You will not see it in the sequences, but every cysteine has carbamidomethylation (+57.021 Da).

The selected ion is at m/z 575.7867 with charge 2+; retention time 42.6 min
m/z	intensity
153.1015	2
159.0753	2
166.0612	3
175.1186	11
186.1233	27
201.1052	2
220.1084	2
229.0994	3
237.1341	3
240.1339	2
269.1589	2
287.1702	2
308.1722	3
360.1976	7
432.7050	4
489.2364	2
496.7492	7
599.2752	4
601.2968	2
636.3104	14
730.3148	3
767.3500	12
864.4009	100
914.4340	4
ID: TGKPMFEQGR (firm, 99%)
Molecular formula: C49H79N15O15S
Theoretical neutral mass: 1149.5601 Da
Backbone bonds with an ion: 7 of 9
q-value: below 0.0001
Source protein: Lipid A biosynthesis lauroyl acyltransferase, putative (SPO2310, Q5LR22)
Protein positions: 174-183
Organism: Ruegeria pomeroyi
Order not fixed by the main ion series: T1-G2, Q8-G9
Fragment annotation: 175.1186: y1 +R, 360.1976: y3 +QG, 489.2364: y4 +E, 636.3104: y5 +F, 767.3500: y6 +M, 864.4009: y7 +P, 432.7050: y7(2+), 496.7492: y8(2+) +K, 159.0753: b2 +TG, 287.1702: b3 +K, 269.1589: b3-18, 186.1233: int. GK, 201.1052: int. PM-28, 229.0994: int. PM

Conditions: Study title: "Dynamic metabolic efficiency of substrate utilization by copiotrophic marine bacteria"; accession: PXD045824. The study's record names Alteromonas macleodii and Ruegeria pomeroyi DSS-3. Conditions of this sample: strain: DSS-3; material: cells; medium: acetate. Enzymatic digestion was performed using trypsin. Measurements were performed with Orbitrap Fusion as the instrument.